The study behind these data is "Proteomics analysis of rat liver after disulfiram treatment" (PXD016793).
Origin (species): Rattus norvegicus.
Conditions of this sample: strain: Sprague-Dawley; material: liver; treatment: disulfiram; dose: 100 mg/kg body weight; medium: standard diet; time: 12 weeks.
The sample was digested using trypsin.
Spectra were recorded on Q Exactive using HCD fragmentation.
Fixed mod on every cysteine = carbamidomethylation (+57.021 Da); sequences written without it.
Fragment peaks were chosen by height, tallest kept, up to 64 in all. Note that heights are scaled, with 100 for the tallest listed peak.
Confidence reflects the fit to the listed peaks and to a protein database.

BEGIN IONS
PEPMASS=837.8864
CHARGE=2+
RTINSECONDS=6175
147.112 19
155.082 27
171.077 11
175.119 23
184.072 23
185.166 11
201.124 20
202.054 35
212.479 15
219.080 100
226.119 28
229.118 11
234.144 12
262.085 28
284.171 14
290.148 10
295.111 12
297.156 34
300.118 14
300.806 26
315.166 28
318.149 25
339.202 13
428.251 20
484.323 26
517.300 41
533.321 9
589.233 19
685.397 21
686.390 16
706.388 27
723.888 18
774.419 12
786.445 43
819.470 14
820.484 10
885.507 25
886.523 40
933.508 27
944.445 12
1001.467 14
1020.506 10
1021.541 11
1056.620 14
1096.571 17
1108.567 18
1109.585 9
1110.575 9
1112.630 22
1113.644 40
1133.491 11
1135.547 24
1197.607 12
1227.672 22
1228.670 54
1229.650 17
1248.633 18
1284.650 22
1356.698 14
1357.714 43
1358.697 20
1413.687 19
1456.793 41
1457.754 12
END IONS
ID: TCESTYNLSSPFLR
Conf.: 90%
Next best: n/a
Modifications: only the fixed ones
Formula: C72H111N19O25S
Calculated mass: 1673.7719 Da
Precursor error: -8.2 ppm
Backbone bonds with an ion: 8 of 13
Measured neutral mass: 1673.758 Da
Identified fragments: 175.119 = y1, 262.085 = b2, 706.388 = y6, 819.470 = y7, 933.508 = y8, 1096.571 = y9, 1197.607 = y10, 1284.650 = y11, 1413.687 = y12